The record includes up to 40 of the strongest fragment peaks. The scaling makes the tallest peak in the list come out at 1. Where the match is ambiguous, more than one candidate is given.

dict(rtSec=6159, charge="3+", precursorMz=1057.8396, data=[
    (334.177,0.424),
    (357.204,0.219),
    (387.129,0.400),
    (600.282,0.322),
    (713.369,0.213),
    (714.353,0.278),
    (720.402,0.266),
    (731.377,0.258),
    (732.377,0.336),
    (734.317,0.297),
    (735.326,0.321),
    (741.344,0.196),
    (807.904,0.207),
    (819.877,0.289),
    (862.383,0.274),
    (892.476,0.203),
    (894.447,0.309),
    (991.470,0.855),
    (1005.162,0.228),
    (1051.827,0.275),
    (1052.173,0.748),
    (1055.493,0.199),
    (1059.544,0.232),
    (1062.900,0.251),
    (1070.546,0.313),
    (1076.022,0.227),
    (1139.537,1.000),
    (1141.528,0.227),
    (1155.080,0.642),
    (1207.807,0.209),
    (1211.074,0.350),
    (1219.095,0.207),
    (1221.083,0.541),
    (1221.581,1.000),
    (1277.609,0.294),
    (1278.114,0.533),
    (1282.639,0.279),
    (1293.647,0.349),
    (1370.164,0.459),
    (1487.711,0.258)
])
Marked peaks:
mz,ion
720.402,y6
1139.537,y20^2+
1221.083,y21^2+
1277.609,y22^2+
1370.164,y24^2+
731.377,b7
894.447,b8
1141.528,b20^2+
600.282,b6-H2O
713.369,b7-H2O
714.353,b7-NH3
1051.827,precursor-H2O^3+
1052.173,precursor-NH3^3+
334.177,internal LYG
1221.581,y21^2+ isotope
1278.114,y22^2+ isotope
Interpretation: SITMGQLYGAFDDLTHEWTDGILSTLMR - 60% / something else - 40%
Measured neutral mass: 3170.497 Da

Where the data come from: organism=Adineta vaga. Conditions of this sample: material: whole animal soluble protein extract. Proteins were cut into peptides with trypsin. MS/MS acquired on timsTOF Pro.